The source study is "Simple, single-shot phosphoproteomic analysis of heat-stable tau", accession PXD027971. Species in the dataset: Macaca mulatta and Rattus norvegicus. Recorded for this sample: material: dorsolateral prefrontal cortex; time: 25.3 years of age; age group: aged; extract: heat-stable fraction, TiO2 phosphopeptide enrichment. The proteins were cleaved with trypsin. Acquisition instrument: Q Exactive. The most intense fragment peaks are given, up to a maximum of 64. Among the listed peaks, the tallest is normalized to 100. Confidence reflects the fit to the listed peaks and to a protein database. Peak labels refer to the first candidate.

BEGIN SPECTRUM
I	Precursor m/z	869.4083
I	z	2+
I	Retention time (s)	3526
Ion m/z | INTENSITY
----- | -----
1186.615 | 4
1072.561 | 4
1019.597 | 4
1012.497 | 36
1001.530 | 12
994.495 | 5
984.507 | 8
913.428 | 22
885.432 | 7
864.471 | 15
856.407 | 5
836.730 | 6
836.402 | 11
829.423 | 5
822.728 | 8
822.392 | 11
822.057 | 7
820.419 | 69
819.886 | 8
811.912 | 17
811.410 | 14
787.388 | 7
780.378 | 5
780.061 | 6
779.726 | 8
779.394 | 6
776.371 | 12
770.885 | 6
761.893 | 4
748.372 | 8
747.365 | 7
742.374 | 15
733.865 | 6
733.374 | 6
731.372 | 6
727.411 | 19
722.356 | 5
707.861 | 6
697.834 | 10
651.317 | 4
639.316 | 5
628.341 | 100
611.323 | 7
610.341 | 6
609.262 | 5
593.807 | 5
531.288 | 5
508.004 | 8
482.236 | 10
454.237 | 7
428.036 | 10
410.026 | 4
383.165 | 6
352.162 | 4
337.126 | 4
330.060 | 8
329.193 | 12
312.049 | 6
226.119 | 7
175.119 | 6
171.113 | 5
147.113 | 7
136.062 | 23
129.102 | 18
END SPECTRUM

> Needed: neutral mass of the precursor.
With 1.00728 as the proton mass, (m/z − 1.00728) × 2 = 1736.802 Da.

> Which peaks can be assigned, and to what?
129.102 a2
147.113 y1
226.119 b3-H3PO4
383.165 int. PGGGN
454.237 b5-H3PO4
482.236 int. PGGGNV
531.288 y6
593.807 y12²⁺
611.323 y7-NH3
628.341 y7
639.316 b7-H3PO4
651.317 y13²⁺
697.834 b15-H3PO4²⁺
707.861 y14²⁺
727.411 y8
742.374 y15-H3PO4²⁺
747.365 b16-H3PO4²⁺
770.885 y16-H3PO4²⁺
776.371 b8-H3PO4
820.419 prec-H3PO4²⁺
864.471 y9
913.428 b9-H3PO4
984.507 y10-NH3
1001.530 y10
1012.497 b10-H3PO4
1072.561 y11
1186.615 y12

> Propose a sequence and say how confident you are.
VGS(+79.97)LDNAHHVPGGGNVK - 99%

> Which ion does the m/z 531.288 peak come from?
That's y6 at m/z 531.288, in other words the last 6 residues (GGGNVK), charge 1+.

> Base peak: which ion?
The peak at m/z 628.341 is y7: the last 7 residues (PGGGNVK), charge 1+.

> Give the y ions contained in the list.
y1, y6, y7, y8, y9, y10, y11, y12, y13 and y14.